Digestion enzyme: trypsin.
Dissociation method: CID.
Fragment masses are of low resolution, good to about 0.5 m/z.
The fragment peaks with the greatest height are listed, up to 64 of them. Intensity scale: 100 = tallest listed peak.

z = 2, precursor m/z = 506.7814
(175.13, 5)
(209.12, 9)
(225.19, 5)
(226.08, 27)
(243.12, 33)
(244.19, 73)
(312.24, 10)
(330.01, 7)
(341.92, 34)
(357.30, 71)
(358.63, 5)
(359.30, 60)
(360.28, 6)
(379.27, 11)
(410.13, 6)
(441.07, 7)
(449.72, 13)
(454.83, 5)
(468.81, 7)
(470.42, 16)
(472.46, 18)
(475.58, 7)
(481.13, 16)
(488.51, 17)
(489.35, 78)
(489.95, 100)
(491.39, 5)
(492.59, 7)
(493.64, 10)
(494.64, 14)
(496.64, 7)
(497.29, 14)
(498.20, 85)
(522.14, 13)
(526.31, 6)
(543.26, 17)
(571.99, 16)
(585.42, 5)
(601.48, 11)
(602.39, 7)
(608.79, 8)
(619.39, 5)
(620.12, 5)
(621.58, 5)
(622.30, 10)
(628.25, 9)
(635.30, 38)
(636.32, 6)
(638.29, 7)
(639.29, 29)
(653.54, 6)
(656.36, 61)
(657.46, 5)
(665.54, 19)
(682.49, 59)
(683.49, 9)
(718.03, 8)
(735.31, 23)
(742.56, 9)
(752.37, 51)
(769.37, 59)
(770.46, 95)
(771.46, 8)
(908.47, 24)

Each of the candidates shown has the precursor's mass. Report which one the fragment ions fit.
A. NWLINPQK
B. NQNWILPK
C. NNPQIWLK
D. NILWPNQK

Select B (NQNWILPK).

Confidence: 99%
Fragment ions: 770.46 -> y6, 498.20 -> precursor-H2O++, 244.19 -> y2, 357.30 -> y3, 656.36 -> y5 or b5, 769.37 -> b6, 752.37 -> b6-NH3, 243.12 -> b2, 639.29 -> b5-NH3, 226.08 -> b2-NH3, 543.26 -> b4, 470.42 -> y4, 449.72 -> y7++, 771.46 -> y6 isotope, 638.29 -> b5-H2O, 526.31 -> b4-NH3, 225.19 -> b2-H2O